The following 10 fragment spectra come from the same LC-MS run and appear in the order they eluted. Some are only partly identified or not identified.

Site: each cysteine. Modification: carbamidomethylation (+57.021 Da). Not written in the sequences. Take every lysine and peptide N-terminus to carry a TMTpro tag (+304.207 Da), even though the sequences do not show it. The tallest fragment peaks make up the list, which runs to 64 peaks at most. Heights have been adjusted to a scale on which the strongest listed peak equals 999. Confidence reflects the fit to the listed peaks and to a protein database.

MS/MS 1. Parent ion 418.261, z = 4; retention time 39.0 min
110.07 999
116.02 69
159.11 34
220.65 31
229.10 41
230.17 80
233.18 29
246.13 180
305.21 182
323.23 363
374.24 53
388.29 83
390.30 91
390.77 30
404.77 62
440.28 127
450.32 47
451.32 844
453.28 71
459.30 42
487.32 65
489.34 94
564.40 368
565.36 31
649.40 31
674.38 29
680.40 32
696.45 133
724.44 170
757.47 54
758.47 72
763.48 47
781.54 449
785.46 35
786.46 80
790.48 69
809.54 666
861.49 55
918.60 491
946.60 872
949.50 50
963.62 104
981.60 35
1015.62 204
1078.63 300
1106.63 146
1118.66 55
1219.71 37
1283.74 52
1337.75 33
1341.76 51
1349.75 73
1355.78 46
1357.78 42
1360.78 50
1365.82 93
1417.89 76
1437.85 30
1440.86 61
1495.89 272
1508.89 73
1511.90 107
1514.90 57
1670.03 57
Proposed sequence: none found
Measured neutral mass: 1669.015 Da

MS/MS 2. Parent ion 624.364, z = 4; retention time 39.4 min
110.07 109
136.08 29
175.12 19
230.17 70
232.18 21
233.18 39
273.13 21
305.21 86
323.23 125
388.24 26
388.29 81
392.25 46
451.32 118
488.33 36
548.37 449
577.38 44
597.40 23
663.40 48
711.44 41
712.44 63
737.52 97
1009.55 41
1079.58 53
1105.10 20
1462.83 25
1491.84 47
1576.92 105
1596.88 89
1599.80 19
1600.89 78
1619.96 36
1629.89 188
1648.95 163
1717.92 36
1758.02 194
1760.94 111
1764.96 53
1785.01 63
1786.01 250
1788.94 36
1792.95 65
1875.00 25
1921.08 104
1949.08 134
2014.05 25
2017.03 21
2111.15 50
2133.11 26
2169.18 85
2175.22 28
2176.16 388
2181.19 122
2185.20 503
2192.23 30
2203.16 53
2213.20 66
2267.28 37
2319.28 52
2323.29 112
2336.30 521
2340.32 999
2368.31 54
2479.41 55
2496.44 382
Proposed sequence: unknown
Measured neutral mass: 2493.427 Da

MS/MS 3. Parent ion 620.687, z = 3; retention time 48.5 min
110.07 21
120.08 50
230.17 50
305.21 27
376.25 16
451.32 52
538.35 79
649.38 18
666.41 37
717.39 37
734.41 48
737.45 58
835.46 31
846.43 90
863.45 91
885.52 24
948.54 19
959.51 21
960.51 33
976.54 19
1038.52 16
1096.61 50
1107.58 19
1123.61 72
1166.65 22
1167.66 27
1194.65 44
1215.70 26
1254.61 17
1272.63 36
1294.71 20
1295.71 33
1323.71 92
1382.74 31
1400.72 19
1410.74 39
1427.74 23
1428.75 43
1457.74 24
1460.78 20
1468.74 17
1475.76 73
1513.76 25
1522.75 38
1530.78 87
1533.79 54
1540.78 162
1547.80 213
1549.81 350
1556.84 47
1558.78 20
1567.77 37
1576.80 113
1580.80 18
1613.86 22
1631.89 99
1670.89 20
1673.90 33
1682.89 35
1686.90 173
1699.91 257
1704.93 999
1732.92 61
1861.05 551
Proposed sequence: ASRDEIFAQSK
Confidence in the match: 90%
Chemical formula: C69[13C]14H136N18[15N]4O25
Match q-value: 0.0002
From protein: Myosin-10 (Myh10, Q9JLT0)
Protein's organism: Rattus norvegicus
Measured neutral mass: 1859.039 Da
Assignments:
immonium F 120.08
intact tag 305.21
b1 376.25
y1 451.32
y2 538.35
y3-17 649.38
y3 666.41
b4-17 717.39
b4 734.41
y4 737.45
a5 835.46
b5-17 846.43
b5 863.45
a6 948.54
b6-17 959.51
b6 976.54
b7 1123.61
a8 1166.65
b8 1194.65

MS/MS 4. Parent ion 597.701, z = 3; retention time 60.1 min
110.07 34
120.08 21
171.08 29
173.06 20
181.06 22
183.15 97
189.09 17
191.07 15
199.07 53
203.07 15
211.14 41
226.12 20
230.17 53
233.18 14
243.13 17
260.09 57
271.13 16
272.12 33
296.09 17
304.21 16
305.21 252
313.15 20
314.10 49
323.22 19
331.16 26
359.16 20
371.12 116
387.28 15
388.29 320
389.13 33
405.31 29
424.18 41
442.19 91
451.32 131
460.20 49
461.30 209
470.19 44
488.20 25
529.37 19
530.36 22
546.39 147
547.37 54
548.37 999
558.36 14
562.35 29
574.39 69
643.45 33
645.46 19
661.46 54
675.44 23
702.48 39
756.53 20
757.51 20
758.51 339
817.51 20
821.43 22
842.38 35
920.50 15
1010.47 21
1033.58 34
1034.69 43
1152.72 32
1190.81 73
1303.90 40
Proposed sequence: no reliable match
Measured neutral mass: 1790.081 Da

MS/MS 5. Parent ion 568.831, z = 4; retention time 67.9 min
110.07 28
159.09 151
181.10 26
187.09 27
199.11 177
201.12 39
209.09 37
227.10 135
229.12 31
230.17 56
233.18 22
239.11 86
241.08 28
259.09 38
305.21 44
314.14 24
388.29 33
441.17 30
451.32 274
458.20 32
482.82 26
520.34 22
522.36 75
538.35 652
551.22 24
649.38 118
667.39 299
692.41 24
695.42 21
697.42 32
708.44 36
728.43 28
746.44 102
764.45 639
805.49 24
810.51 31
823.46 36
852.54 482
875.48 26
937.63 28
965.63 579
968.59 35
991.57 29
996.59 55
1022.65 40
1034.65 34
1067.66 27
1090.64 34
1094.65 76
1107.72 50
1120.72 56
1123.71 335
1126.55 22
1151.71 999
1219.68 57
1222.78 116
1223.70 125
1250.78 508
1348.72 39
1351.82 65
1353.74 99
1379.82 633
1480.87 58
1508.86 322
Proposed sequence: KDIWVEEPESK
Confidence in the match: 99%
Chemical formula: C85[13C]21H169N17[15N]6O30
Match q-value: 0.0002
From protein: Amine oxidase [flavin-containing] A (Maoa, P21396)
Protein's organism: Rattus norvegicus
Measured neutral mass: 2271.295 Da
Assignments:
immonium W 159.09
EP-28 internal 199.11
DI-28 internal 201.12
EP-18 internal 209.09
EP internal 227.10
DI internal 229.12
EE-18 internal 241.08
EE internal 259.09
intact tag 305.21
PES internal 314.14
y1 451.32
y2-18 520.34
y2 538.35
y3-18 649.38
y3 667.39
y4-18 746.44
y4 764.45
b2 852.54
y5-18 875.48
a3 937.63
b3 965.63
a4 1123.71
b4 1151.71
a5 1222.78
b5 1250.78
a6 1351.82
b6 1379.82
a7 1480.87
b7 1508.86

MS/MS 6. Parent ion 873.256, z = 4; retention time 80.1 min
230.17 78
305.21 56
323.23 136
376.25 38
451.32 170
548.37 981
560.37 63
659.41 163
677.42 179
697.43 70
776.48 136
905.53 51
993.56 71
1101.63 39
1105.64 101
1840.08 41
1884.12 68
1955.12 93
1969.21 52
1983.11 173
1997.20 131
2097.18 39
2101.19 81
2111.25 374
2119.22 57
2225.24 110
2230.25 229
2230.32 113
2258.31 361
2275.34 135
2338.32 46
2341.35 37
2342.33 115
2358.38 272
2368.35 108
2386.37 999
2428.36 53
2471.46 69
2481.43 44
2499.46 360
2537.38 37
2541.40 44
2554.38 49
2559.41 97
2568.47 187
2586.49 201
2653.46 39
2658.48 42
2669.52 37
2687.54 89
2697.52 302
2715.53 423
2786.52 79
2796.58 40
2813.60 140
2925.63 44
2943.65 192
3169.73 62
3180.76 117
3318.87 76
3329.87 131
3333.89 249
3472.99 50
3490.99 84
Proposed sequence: none found
Measured neutral mass: 3488.995 Da

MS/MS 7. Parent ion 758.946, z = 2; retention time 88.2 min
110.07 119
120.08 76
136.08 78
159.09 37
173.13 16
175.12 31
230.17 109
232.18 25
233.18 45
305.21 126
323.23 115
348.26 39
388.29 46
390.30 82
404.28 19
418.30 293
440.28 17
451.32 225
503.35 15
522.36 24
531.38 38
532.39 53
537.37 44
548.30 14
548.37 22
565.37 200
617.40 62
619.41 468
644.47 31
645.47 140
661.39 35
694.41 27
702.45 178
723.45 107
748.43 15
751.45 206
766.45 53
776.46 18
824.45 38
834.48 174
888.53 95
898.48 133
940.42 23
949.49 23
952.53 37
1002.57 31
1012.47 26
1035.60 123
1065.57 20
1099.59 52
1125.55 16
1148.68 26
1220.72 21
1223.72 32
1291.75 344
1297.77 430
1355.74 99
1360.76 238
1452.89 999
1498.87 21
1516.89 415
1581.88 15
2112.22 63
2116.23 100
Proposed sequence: LFWM(+15.99)PAK
Confidence in the match: 99%
Chemical formula: C61[13C]14H115N11[15N]4O15S
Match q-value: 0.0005
From protein: Sodium-driven chloride bicarbonate exchanger (Slc4a10, Q80ZA5)
Protein's organism: Rattus norvegicus
Measured neutral mass: 1515.877 Da
Assignments:
immonium F 120.08
immonium W 159.09
intact tag 305.21
a1 390.30
b1 418.30
y1 451.32
y2 522.36
a2 537.37
b2 565.37
y3 619.41
y4-64 702.45
a3 723.45
y4-18 748.43
b3 751.45
y4 766.45
b4-64 834.48
y5-64 888.53
b4 898.48
y5 952.53
b6-64 1002.57
y6-64 1035.60
y6 1099.59
p 1516.89

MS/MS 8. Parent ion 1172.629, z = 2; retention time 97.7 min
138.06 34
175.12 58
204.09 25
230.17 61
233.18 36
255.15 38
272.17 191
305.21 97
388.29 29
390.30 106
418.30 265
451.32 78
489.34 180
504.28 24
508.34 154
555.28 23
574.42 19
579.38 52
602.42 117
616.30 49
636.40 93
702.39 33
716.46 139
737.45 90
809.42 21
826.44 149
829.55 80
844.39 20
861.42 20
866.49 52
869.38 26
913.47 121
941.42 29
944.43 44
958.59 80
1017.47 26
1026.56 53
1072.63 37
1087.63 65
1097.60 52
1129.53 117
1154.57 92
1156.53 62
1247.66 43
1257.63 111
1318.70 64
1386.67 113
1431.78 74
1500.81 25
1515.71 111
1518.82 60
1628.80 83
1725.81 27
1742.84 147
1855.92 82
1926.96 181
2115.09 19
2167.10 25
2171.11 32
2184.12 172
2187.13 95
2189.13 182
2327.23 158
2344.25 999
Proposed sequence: IALNLEECALSPISQEPR
Confidence in the match: 99%
Chemical formula: C95[13C]7H171N25[15N]2O33S
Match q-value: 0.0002
From protein: Opioid growth factor receptor (Ogfr, Q9QXY4)
Protein's organism: Rattus norvegicus
Measured neutral mass: 2343.243 Da
Assignments:
y1 175.12
y2-17 255.15
y2 272.17
intact tag 305.21
a1 390.30
b1 418.30
b2 489.34
PISQE internal 555.28
a3 574.42
b3 602.42
y5 616.30
b4 716.46
y7-17 809.42
y7 826.44
b5 829.55
y8 913.47
b6 958.59
y9 1026.56
b7 1087.63
y10 1097.60
b8 1247.66
y11 1257.63
b9 1318.70
y12 1386.67
b10 1431.78
b11-18 1500.81
y13 1515.71
b11 1518.82
y14 1628.80
y15-17 1725.81
y15 1742.84
y16 1855.92
y17 1926.96
p 2344.25

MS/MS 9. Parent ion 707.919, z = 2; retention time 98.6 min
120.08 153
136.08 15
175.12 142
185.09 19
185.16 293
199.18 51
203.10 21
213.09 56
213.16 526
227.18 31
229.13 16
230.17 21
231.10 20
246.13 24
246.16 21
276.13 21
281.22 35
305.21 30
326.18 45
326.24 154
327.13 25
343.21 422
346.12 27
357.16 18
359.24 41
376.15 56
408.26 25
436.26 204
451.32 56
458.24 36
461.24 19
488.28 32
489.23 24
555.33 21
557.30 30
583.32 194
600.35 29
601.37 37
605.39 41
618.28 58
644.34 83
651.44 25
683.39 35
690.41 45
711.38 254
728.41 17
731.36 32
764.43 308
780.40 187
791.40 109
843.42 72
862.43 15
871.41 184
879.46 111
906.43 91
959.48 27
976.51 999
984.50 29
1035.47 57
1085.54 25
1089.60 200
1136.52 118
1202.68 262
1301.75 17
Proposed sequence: unknown
Measured neutral mass: 1413.823 Da

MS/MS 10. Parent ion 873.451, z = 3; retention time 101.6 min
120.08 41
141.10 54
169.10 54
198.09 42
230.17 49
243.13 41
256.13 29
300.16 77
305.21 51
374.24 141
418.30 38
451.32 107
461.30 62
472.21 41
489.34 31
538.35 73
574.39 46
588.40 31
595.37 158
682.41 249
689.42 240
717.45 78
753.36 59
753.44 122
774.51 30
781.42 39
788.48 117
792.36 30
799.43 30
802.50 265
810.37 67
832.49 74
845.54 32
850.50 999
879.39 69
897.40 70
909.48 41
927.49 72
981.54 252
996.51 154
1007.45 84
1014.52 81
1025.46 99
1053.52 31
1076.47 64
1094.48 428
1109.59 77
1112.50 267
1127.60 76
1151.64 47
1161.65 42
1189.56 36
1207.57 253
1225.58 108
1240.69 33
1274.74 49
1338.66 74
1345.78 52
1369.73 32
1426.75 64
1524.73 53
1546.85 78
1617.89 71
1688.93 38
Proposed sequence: S(+79.97)PPSGSQSLLEGIMPASGSK
Confidence in the match: 99%
Chemical formula: C97[13C]14H187N24[15N]4O39PS
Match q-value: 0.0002
From protein: Tankyrase 1 binding protein 1 (Tnks1bp1, D3ZF26)
Protein's organism: Rattus norvegicus
Measured neutral mass: 2617.331 Da
Assignments:
PA-28 internal 141.10
PA internal 169.10
LE internal 243.13
PAS internal 256.13
LEG internal 300.16
intact tag 305.21
y1 451.32
b1 472.21
y2 538.35
y3 595.37
y4 682.41
y5 753.44
b5-18 792.36
b6-98 799.43
b5 810.37
y6-18 832.49
y6 850.50
b6-18 879.39
b6 897.40
b7-98 927.49
y7 981.54
b7-18 1007.45
b8-98 1014.52
b7 1025.46
b8-18 1094.48
b8 1112.50
b9-98 1127.60
y9 1151.64
b9-18 1207.57
b9 1225.58
b10-98 1240.69
b10 1338.66
b11-98 1369.73
b12-98 1426.75
b12 1524.73

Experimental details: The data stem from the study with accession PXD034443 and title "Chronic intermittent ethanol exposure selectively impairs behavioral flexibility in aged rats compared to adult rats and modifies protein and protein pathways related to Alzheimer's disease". The sample was taken from Rattus norvegicus. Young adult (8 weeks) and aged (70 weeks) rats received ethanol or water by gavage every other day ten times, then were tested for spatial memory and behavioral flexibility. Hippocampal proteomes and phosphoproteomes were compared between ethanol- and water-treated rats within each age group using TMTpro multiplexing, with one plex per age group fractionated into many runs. Experimental condition: material: hippocampus; time: young adult (8 weeks old at start); tmt mix: ethanol gavage and water gavage rats; fraction: 2. The protein sample was treated with trypsin for digestion. The instrument in this experiment was Q Exactive HF.